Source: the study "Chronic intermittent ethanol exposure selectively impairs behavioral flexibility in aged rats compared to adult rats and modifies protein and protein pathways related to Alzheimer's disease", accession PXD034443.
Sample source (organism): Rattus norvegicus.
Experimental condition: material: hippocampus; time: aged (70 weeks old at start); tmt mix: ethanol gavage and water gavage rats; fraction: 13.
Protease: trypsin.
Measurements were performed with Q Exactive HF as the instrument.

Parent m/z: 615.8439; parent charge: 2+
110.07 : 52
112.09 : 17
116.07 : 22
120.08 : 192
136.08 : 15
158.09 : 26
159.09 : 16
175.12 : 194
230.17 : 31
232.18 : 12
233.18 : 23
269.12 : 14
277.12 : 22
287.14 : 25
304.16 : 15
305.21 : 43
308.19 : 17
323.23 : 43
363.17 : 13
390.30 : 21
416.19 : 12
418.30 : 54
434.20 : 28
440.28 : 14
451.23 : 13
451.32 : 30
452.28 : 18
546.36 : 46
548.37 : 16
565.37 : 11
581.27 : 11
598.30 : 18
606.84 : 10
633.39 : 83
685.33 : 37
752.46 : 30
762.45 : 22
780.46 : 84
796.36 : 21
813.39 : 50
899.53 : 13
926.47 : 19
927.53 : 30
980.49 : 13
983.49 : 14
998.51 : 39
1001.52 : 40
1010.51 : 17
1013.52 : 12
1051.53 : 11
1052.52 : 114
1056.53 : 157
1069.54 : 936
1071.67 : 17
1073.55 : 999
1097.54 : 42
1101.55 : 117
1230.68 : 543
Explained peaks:
175.12 → y(1)
304.16 → y(2)
451.23 → y(3)
598.30 → y(4)
685.33 → y(5)
813.39 → y(6)
418.30 → b(1)
546.36 → b(2)
633.39 → b(3)
780.46 → b(4)
927.53 → b(5)
158.09 → y(1)-NH3
287.14 → y(2)-NH3
434.20 → y(3)-NH3
581.27 → y(4)-NH3
796.36 → y(6)-NH3
762.45 → b(4)-H2O
390.30 → a(1)
752.46 → a(4)
899.53 → a(5)
606.84 → parent-H2O^2
1230.68 → parent
363.17 → QSF internal
112.09 → imm R-NH3
120.08 → imm F
305.21 → tag ion
Match: [TMTpro]-LQSFFER
Probability correct: 0.99
Bonds covered: 6 of 6 | Protein's organism: Rattus norvegicus | Measured neutral mass: 1229.673 Da | Stretches of unproven order: none